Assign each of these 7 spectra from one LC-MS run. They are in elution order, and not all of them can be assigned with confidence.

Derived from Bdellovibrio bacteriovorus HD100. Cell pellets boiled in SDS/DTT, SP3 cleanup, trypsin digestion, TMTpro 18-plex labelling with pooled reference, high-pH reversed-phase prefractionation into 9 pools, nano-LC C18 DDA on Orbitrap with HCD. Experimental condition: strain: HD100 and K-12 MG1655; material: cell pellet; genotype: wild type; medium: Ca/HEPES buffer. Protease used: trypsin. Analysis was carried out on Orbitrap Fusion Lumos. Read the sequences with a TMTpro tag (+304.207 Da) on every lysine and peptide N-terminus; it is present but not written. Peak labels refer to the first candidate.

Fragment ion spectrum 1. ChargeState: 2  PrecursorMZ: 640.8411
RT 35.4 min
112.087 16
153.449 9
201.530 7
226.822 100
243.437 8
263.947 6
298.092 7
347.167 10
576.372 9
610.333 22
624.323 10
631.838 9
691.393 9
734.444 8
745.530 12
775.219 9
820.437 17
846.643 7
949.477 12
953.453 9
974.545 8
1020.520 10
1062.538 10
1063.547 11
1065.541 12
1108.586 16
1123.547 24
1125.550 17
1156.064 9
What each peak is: nothing assigned
Candidate: no reliable match

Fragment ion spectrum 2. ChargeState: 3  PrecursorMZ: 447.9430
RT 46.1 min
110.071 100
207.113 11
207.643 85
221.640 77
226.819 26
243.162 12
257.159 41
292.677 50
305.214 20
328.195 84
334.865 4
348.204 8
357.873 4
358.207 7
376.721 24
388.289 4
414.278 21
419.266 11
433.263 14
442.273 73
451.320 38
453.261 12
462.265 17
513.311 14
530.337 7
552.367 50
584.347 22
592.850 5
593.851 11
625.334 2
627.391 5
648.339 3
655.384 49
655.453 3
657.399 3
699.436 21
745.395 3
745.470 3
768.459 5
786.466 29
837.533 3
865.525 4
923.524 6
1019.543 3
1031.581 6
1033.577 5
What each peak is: nothing assigned
Candidate: unknown
A peptide near this m/z would explain some peaks: HAAAPLHSFTK (4+, m/z 447.77): y1 = 451.320; b2 = 513.311; y2 = 552.367; b3 = 584.347; b4 = 655.384; y3 = 699.436; y4 = 786.466; b6 = 865.525; y5 = 923.524

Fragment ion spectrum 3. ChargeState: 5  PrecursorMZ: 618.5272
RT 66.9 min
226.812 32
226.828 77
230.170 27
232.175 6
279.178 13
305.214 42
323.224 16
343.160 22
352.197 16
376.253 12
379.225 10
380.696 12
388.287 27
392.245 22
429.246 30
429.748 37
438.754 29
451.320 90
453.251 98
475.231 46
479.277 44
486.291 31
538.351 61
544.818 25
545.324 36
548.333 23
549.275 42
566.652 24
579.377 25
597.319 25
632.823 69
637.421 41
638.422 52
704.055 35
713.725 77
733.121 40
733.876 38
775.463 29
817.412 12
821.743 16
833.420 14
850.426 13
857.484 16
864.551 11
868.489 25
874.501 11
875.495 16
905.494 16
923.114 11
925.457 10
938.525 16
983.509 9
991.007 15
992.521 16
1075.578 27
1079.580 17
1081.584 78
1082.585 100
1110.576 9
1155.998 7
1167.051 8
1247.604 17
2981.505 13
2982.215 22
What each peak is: nothing assigned
Candidate: unidentified

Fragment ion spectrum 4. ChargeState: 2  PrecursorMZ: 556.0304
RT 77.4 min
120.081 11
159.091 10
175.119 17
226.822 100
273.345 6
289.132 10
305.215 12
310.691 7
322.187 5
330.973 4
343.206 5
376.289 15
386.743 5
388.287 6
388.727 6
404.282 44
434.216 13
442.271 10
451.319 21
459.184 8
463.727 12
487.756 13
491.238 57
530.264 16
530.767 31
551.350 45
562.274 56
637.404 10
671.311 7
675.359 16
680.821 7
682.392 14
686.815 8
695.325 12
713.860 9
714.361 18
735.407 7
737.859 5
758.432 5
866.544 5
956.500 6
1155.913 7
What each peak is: nothing assigned
Candidate: no reliable match

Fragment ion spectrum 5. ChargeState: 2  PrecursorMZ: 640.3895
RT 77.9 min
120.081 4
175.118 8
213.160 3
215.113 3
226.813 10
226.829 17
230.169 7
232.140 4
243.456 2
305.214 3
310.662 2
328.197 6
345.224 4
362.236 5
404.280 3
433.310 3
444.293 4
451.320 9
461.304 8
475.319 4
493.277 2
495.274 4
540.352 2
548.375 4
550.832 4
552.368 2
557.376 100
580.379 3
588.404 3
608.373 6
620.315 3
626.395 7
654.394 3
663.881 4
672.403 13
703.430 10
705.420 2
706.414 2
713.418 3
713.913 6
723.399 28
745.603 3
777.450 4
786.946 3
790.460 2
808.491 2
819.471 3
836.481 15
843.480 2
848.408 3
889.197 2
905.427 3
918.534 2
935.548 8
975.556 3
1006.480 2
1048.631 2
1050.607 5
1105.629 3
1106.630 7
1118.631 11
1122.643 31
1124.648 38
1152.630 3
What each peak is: nothing assigned
Candidate: unassigned

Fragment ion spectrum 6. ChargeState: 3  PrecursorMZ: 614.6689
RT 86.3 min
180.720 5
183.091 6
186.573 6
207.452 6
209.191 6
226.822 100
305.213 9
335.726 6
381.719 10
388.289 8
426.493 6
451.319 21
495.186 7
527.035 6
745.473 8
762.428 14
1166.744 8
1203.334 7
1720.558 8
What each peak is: nothing assigned
Candidate: unidentified

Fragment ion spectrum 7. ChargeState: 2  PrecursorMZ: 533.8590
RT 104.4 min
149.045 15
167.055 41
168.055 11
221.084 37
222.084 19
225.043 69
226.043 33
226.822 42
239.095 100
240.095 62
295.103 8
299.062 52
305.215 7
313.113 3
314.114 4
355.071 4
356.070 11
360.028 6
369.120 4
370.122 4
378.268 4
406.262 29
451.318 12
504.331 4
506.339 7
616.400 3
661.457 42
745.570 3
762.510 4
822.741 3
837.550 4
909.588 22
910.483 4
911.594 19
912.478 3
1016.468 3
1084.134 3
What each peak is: nothing assigned
Candidate: no peptide assigned